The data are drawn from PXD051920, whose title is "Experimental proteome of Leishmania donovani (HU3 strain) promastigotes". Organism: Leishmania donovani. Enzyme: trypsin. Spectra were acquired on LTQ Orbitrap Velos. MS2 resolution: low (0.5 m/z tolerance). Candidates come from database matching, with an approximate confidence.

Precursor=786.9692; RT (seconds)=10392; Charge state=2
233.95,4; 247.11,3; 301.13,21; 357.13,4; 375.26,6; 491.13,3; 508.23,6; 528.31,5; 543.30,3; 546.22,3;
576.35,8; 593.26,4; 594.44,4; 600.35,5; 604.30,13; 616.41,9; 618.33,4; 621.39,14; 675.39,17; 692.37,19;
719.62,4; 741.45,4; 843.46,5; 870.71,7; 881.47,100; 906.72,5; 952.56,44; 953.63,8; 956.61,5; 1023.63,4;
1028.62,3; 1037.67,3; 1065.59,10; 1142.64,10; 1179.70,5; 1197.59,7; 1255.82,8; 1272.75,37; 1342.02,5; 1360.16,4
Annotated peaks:
| m/z | ion |
|---|---|
| 881.47 | y_9 |
| 952.56 | y_10 |
| 1272.75 | b_12 |
| 301.13 | y_3 |
| 692.37 | b_6 |
| 675.39 | b_6-NH3 |
| 621.39 | b_5 |
| 604.30 | b_5-NH3 |
| 1065.59 | y_11 |
| 1142.64 | b_11-NH3 |
| 1255.82 | b_12-NH3 |
| 953.63 | y_10 isotope |
| 508.23 | b_4 |
| 1179.70 | y_12 |
| 593.26 | a_5 |
| 491.13 | b_4-NH3 |
| 247.11 | b_2 |
| 1028.62 | b_10-H2O |
Suggested sequence: FVFNLAPSGLLLPGK
P(correct): 90%
Mods: none
Formula: C77H121N17O18
Error: +10.4 ppm
Cleavages seen: 6 of 14
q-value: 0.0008
Precursor neutral mass: 1571.924 Da
Residues the ladder does not order: F1-V2, P7-L12, P13-K15